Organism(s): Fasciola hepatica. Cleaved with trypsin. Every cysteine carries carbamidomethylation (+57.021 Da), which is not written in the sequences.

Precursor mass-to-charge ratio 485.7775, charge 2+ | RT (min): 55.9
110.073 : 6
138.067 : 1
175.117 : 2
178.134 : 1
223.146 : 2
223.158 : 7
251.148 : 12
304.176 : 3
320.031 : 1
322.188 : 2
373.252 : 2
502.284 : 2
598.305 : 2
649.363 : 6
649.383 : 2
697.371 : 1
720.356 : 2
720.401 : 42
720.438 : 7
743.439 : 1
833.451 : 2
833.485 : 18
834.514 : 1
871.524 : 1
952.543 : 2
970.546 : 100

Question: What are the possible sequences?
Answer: HLAFEVVR, very strong, 99%

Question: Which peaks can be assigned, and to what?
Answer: prec = 970.55 | y6 = 720.40 | y7 = 833.49 | b2 = 251.15 | a2 = 223.16 | y5 = 649.36 | H immonium = 110.07 | b3-H2O = 304.18 | b3 = 322.19 | y3 = 373.25 | b5 = 598.31 | y1 = 175.12 | b6 = 697.37

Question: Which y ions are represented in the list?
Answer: y1, y3, y5, y6 and y7.

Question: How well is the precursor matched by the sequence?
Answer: The deviation from the calculated m/z of 485.7771 is +0.9 ppm.

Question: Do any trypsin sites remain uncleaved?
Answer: No.